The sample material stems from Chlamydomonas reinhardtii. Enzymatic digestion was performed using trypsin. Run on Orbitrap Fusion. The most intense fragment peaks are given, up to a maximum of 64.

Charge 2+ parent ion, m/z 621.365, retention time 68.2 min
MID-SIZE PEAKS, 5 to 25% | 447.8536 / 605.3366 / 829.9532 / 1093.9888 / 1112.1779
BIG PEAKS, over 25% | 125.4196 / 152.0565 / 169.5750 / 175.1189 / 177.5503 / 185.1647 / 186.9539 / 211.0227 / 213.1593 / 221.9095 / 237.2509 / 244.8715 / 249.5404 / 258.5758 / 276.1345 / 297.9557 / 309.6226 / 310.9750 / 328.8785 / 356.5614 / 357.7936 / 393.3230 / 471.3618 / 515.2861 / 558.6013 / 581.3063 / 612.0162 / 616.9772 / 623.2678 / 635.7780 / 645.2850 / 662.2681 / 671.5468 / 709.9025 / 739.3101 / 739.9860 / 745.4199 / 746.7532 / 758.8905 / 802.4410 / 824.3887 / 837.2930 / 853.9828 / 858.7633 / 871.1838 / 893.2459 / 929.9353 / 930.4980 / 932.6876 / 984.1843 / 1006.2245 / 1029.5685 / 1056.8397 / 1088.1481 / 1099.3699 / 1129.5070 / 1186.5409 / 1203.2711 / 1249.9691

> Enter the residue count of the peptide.
11 residues long.

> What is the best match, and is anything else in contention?
VLVQGLQTVER, near certain

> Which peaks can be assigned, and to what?
175.12: y1 | 185.16: a2 | 213.16: b2 | 515.29: y9²⁺ | 745.42: y6 | 802.44: y7 | 930.50: y8 | 1029.57: y9

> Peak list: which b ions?
b2.

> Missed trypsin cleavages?
Zero.

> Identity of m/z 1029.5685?
The identity of the m/z 1029.5685 peak is y9: the last 9 residues (VQGLQTVER), charge 1+.